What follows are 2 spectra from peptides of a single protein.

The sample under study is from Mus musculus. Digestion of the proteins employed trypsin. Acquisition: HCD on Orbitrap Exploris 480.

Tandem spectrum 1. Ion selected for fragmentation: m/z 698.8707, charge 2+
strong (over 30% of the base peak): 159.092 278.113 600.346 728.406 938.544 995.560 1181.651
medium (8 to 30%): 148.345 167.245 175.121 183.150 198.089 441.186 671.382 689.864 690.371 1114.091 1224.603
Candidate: QSWGPLGAPTQVR (high, 99%)
Ions assigned: 728.41 is y7+; 600.35 is y5+; 995.56 is y10+; 938.54 is y9+; 1181.65 is y11+; 159.09 is imm. W; 671.38 is y6+; 690.37 is prec-H2O++ isotope; 689.86 is prec-H2O++; 198.09 is b2-H2O+; 175.12 is y1+; 441.19 is b4-H2O+

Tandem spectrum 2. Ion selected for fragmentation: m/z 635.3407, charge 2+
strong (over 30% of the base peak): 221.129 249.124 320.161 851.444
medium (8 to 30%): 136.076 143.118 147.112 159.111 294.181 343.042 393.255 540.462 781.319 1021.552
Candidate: TFAVTDELVFK (high, 99%)
Ions assigned: 221.13 is a2+; 249.12 is b2+; 851.44 is y7+; 320.16 is b3+; 1021.55 is y9+; 294.18 is y2+; 393.26 is y3+; 147.11 is y1+

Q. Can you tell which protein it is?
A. Coiled-coil domain-containing protein 22 (Ccdc22, Q9JIG7).

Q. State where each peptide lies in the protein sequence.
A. QSWGPLGAPTQVR (258-270), TFAVTDELVFK (535-545).

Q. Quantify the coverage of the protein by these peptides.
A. A total of 24 of 627 residues (4%).